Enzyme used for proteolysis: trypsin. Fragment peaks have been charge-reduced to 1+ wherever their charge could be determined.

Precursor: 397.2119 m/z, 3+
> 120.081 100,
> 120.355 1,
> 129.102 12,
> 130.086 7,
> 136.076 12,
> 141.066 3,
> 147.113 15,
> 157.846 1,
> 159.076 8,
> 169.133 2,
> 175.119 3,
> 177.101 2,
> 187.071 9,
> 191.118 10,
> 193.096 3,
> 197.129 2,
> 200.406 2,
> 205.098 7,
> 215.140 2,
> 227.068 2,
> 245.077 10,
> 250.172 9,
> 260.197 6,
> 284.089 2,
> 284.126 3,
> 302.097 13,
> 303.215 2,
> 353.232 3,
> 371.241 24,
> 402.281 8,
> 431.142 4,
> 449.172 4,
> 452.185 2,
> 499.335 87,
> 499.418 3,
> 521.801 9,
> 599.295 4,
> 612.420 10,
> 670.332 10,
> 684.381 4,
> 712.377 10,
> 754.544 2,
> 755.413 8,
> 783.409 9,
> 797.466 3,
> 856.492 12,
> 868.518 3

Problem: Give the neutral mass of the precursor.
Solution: 1188.614 Da, where the mass equals 3 times (m/z − 1.00728).

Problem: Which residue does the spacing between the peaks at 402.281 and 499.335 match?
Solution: The observed gap, 97.054, agrees with the residue mass of proline (P), 97.053.

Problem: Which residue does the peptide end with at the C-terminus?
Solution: Residue: lysine (K).

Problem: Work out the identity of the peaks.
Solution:
147.113	y1
303.215	y2
402.281	y3
499.335	y4
250.172	y4++
612.420	y5
371.241	y6++
856.492	y7
205.098	b2
449.172	b4
129.102	y1-H2O
130.086	y1-NH3
177.101	a2
159.076	GE-CO internal
169.133	PV-CO internal
187.071	GE internal
197.129	PV internal
227.068	ED-H2O internal
245.077	ED internal
284.089	GED-H2O internal
302.097	GED internal
353.232	PVR internal
431.142	GEDE internal
120.081	F immonium

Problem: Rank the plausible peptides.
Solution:
1. FGEDELPVRK [0.99]